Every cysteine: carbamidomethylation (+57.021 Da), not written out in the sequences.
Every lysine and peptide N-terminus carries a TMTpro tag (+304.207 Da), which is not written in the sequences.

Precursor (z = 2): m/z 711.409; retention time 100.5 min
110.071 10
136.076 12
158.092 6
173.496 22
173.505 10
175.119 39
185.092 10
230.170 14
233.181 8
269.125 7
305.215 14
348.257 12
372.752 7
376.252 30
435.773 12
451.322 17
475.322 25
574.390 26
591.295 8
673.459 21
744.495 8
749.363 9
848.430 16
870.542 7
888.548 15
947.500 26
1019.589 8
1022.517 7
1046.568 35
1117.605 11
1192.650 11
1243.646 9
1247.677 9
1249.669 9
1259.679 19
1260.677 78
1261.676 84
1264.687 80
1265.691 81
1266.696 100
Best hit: GLVPSNFVER (prob. 90%)
Mods: only the fixed ones
Chemical formula: C58[13C]7H105N15[15N]2O18
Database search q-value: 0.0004
Protein match: Peripheral-type benzodiazepine receptor-associated protein 1 (Tspoap1, Q7TNF8)
Residues: 704-713
Residues the ladder does not order: G1-L2, P4-F7, V8-E9
Peak assignments: 175.119 = y1, 947.500 = y8, 574.390 = b3, 475.322 = b2, 848.430 = y7, 305.215 = tag ion, 1019.589 = b7, 158.092 = y1-17

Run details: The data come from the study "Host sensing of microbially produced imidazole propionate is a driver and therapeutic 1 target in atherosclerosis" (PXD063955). Source species: Mus musculus. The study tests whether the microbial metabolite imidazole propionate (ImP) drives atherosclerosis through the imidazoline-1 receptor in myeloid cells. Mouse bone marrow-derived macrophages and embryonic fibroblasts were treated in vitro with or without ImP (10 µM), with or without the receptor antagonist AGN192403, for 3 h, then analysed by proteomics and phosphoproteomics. Enzymatic digestion was performed using trypsin. Instrument = Orbitrap Fusion; fragmentation = HCD.